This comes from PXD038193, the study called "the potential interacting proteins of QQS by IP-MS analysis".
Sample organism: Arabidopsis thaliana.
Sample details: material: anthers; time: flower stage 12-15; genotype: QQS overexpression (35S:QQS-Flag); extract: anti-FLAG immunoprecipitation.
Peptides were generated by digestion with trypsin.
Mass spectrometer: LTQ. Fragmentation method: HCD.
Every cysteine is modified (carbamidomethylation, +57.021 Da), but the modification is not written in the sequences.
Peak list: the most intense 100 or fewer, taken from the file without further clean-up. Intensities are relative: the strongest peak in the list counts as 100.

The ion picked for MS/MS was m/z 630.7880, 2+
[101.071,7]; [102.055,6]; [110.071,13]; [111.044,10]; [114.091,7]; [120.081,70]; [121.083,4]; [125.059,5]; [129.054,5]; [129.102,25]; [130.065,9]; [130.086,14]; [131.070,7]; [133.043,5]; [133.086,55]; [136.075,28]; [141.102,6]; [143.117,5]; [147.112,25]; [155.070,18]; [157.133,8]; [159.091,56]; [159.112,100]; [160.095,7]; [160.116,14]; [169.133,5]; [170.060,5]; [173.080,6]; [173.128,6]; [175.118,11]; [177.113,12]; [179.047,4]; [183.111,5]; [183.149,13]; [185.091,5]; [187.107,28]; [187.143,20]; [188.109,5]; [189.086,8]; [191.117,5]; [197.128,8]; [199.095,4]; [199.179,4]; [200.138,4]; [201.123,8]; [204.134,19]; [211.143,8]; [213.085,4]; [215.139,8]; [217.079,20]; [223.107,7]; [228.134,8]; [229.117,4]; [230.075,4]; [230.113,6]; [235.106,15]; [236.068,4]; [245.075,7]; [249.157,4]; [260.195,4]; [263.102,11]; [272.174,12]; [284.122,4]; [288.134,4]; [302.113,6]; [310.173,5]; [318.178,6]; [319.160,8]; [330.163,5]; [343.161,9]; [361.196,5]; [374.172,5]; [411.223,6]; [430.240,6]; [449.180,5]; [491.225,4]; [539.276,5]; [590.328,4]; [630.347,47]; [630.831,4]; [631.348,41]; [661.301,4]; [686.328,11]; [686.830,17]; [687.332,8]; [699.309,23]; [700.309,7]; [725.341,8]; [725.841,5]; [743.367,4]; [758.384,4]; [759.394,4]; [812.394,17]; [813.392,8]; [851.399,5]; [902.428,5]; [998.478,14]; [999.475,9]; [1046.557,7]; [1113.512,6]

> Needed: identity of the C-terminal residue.
That is lysine (K).

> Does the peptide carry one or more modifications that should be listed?
No, none to report.

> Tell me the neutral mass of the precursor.
M = (m/z − 1.00728) × 2 = 1259.561 Da.

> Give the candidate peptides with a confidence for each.
1. FDWLCQTYK - 99%

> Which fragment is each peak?
101.07 Q immonium
120.08 F immonium
121.08 F immonium iso1
129.10 y(1)-H2O
130.09 y(1)-NH3
133.04 C(cam) immonium
136.08 Y immonium
147.11 y(1)
159.09 W immonium
160.10 W immonium iso1
235.11 a(2)
263.10 b(2)
310.17 y(2)
411.22 y(3)
449.18 b(3)
491.23 y(7)-NH3(2+)
539.28 y(4)
699.31 y(5)
700.31 y(5) iso1
812.39 y(6)
813.39 y(6) iso1
998.48 y(7)
999.48 y(7) iso1
1113.51 y(8)

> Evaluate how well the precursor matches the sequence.
m/z (calc) = 630.7895; error = -2.4 ppm.

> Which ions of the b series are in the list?
b2 and b3.